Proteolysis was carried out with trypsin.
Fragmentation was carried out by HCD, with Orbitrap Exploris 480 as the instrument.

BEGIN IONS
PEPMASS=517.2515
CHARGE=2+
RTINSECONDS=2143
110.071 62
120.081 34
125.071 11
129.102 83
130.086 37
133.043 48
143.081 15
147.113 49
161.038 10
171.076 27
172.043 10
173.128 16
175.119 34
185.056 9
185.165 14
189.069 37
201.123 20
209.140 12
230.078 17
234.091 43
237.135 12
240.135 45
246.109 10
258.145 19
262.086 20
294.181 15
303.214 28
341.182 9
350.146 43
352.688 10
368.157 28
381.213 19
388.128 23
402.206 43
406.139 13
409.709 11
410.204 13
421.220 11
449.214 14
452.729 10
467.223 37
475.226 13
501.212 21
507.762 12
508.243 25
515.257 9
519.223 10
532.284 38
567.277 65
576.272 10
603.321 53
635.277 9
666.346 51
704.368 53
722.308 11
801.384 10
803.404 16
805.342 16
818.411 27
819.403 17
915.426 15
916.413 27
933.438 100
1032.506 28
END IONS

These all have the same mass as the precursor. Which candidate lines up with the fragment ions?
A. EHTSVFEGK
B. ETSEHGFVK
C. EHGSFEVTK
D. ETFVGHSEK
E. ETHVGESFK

E fits best.

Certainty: 0.99
Marked peaks:
110.071  immonium H
120.081  immonium F
129.102  y1-18
130.086  y1-17
147.113  y1
294.181  y2
350.146  b3-18
368.157  b3
381.213  y3
402.206  y7^2+
449.214  b4-18
452.729  y8^2+
467.223  b4
508.243  parent-18^2+
567.277  y5
635.277  b6-18
666.346  y6
722.308  b7-18
803.404  y7